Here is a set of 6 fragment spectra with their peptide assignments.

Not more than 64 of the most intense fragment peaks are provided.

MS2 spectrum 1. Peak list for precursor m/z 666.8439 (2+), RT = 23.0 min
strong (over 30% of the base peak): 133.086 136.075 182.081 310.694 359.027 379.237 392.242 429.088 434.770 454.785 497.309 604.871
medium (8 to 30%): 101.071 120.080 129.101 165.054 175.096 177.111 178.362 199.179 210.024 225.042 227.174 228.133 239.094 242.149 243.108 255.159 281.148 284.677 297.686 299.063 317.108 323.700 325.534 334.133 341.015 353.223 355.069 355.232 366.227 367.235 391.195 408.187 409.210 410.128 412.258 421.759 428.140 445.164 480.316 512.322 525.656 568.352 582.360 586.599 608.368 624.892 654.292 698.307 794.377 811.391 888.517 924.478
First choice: SDNQPGVLIQVY
Conf.: very strong
Matched peaks: 182.08 -> y1 | 281.15 -> y2 | 409.21 -> y3 | 888.52 -> y8 | 317.11 -> b3 | 445.16 -> b4 | 698.31 -> b7 | 811.39 -> b8 | 924.48 -> b9 | 391.20 -> y3-H2O | 428.14 -> b4-NH3 | 101.07 -> Imm-Q | 136.08 -> Imm-Y

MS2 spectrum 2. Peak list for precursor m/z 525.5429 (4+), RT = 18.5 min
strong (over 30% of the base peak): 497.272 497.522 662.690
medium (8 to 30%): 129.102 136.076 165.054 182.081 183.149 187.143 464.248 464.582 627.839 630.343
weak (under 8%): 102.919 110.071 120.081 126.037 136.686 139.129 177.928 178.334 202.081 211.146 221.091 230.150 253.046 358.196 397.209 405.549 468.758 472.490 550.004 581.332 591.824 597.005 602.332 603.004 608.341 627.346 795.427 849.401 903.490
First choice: LPGELAKHAVSEGTKAVTKY
Conf.: strong
Matched peaks: 182.08 -> y1 | 591.82 -> y11^2+ | 627.35 -> y12^2+ | 630.34 -> y18^3+ | 662.69 -> y19^3+ | 497.27 -> y19^4+ | 211.15 -> b2 | 397.21 -> b4 | 581.33 -> b6 | 464.25 -> b14^3+ | 795.43 -> b16^2+ | 183.15 -> a2 | 110.07 -> Imm-H | 136.08 -> Imm-Y | 464.58 -> b14^3+ iso1 | 497.52 -> y19^4+ iso1

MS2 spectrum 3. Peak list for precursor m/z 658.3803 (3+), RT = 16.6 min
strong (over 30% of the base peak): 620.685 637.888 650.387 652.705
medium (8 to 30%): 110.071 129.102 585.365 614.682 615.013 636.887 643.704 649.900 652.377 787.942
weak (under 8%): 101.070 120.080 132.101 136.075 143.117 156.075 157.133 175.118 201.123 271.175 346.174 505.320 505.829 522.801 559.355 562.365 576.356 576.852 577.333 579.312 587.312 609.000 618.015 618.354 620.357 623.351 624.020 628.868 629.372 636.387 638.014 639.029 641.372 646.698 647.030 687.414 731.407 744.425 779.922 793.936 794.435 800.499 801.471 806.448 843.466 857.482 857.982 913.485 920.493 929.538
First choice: NKRSTITSREIQTAVRL
Conf.: very strong
Matched peaks: 132.10 -> y1 | 559.36 -> y5 | 687.41 -> y6 | 800.50 -> y7 | 929.54 -> y8 | 744.43 -> y13^2+ | 787.94 -> y14^2+ | 801.47 -> b7 | 522.80 -> b9^2+ | 587.31 -> b10^2+ | 793.94 -> b14^2+ | 843.47 -> b15^2+ | 271.18 -> y2-NH3 | 857.48 -> y15-NH3^2+ | 652.38 -> p-H2O^3+ | 652.71 -> p-NH3^3+ | 101.07 -> Imm-Q | 794.44 -> b14^2+ iso1 | 857.98 -> y15-NH3^2+ iso1

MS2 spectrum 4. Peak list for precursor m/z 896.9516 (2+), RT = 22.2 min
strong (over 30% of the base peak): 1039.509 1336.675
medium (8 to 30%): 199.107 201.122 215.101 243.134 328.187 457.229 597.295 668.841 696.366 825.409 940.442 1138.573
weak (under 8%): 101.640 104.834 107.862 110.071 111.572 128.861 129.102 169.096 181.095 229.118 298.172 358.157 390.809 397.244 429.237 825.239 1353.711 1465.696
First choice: VDLEPTVVDEVRTGTY
Conf.: very strong
Matched peaks: 597.30 -> y5 | 696.37 -> y6 | 825.41 -> y7 | 940.44 -> y8 | 1039.51 -> y9 | 1138.57 -> y10 | 1336.68 -> y12 | 668.84 -> y12^2+ | 215.10 -> b2 | 328.19 -> b3 | 457.23 -> b4 | 429.24 -> a4 | 181.10 -> int(PT-H2O) | 199.11 -> int(PT) | 201.12 -> int(TV) | 229.12 -> int(DL) | 243.13 -> int(LE) | 397.24 -> int(PTVV)

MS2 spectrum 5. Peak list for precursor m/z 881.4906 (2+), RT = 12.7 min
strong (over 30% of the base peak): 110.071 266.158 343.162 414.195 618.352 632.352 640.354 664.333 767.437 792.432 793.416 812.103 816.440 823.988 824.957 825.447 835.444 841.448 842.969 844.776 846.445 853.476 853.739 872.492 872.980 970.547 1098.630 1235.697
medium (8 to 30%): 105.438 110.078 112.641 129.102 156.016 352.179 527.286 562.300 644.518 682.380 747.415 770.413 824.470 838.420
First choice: DLNALHKTTKSQRHL
Conf.: very strong
Matched peaks: 640.35 -> y5 | 970.55 -> y8 | 1098.63 -> y9 | 1235.70 -> y10 | 618.35 -> y10^2+ | 767.44 -> y13^2+ | 823.99 -> y14^2+ | 343.16 -> b3 | 414.20 -> b4 | 527.29 -> b5 | 664.33 -> b6 | 792.43 -> b7 | 747.42 -> b13^2+ | 872.49 -> p-H2O^2+ | 872.98 -> p-NH3^2+ | 110.07 -> Imm-H

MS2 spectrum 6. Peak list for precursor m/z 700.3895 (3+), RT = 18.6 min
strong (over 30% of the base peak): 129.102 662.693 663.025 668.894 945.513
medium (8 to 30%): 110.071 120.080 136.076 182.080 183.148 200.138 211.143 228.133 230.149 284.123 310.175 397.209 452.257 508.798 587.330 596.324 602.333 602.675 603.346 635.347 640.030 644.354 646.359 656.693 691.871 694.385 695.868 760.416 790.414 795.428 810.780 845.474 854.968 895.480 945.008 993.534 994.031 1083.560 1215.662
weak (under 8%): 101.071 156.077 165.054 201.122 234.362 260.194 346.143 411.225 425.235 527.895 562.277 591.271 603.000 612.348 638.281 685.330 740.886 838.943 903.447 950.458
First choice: LPGELAKHAVSEGTKAVTKY
Conf.: strong
Matched peaks: 182.08 -> y1 | 310.18 -> y2 | 411.23 -> y3 | 1083.56 -> y10 | 945.01 -> y18^2+ | 993.53 -> y19^2+ | 662.69 -> y19^3+ | 211.14 -> b2 | 397.21 -> b4 | 508.80 -> b10^2+ | 695.87 -> b14^2+ | 795.43 -> b16^2+ | 895.48 -> b18^2+ | 183.15 -> a2 | 694.39 -> p-H2O^3+ | 284.12 -> int(PGE) | 110.07 -> Imm-H | 136.08 -> Imm-Y | 663.03 -> y19^3+ iso1 | 945.51 -> y18^2+ iso1 | 994.03 -> y19^2+ iso1

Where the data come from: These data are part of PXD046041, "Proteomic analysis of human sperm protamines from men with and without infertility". Sample source (organism): Homo sapiens. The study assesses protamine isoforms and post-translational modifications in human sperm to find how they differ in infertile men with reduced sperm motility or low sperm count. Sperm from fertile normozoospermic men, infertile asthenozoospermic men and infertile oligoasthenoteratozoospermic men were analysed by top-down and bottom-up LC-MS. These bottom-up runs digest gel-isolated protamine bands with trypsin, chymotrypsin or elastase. The peptides result from digestion with chymotrypsin. MS instrument: Orbitrap Fusion Lumos.